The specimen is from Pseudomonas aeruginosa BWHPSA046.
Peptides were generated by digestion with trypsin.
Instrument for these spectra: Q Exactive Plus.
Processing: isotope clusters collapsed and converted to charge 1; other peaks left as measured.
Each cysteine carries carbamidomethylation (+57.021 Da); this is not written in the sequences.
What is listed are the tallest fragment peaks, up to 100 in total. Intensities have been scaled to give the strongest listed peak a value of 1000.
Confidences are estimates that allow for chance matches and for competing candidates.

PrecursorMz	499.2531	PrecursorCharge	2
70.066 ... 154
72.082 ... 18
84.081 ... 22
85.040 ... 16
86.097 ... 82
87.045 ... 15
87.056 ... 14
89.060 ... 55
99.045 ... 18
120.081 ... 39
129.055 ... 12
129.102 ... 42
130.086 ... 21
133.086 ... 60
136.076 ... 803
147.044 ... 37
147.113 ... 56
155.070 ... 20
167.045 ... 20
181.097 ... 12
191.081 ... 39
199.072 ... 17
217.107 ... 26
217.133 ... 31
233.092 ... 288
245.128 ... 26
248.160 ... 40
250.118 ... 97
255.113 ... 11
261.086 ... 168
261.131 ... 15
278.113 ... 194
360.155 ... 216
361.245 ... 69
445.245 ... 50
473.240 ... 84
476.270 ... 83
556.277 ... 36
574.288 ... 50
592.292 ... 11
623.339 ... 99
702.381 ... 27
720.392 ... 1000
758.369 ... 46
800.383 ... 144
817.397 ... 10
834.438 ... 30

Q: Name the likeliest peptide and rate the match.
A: YNPFDLTK (very high)

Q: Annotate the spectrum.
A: 147.11 -> y1, 248.16 -> y2, 361.25 -> y3, 476.27 -> y4, 623.34 -> y5, 720.39 -> y6, 834.44 -> y7, 278.11 -> b2, 129.10 -> y1-H2O, 130.09 -> y1-NH3, 702.38 -> y6-H2O, 261.09 -> b2-NH3, 250.12 -> a2, 217.13 -> internal PF-CO, 245.13 -> internal PF, 360.16 -> internal PFD, 473.24 -> internal PFDL, 574.29 -> internal PFDLT, 70.07 -> Imm-P, 84.08 -> Imm-K-NH3, 86.10 -> Imm-L/I, 87.06 -> Imm-N, 120.08 -> Imm-F, 136.08 -> Imm-Y

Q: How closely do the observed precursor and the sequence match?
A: The m/z calculates to 499.2531, so the error is 0.0 ppm.

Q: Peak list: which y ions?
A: y1, y2, y3, y4, y5, y6 and y7.

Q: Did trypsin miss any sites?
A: No missed sites.